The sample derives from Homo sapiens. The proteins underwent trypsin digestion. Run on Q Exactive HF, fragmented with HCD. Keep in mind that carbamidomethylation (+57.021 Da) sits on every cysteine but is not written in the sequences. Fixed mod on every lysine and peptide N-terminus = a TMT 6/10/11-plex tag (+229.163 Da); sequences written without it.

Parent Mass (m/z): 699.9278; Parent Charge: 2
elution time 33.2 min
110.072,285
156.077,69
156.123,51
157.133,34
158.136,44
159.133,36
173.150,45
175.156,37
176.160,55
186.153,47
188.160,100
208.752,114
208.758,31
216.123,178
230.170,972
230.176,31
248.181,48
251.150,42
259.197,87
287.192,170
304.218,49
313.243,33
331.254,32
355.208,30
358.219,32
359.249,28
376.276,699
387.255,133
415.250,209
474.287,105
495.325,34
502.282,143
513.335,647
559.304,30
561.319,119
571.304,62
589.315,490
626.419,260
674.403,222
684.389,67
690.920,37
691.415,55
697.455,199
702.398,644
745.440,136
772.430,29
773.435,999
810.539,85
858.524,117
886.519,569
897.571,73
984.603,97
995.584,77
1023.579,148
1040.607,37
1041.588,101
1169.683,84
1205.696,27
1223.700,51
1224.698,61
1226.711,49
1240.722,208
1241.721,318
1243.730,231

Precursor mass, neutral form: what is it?
(m/z − 1.00728) × 2 = 1397.841 Da.

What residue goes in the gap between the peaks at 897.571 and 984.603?
Observed 87.032, residue mass 87.032, matched to serine (S).

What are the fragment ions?
376.28 (y1), 513.34 (y2), 626.42 (y3), 697.46 (y4), 810.54 (y5), 897.57 (y6), 984.60 (y7), 287.19 (b1), 415.25 (b2), 502.28 (b3), 589.32 (b4), 702.40 (b5), 773.44 (b6), 886.52 (b7), 1023.58 (b8), 359.25 (y1-NH3), 495.33 (y2-H2O), 571.30 (b4-H2O), 684.39 (b5-H2O), 259.20 (a1), 387.26 (a2), 474.29 (a3), 561.32 (a4), 674.40 (a5), 745.44 (a6), 858.52 (a7), 995.58 (a8), 690.92 (precursor-H2O^2+), 691.42 (precursor-NH3^2+), 251.15 (LH internal), 110.07 (imm(H)), 230.17 (cleaved tag)

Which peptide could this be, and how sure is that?
GQSSLALHK
Reliability: 99%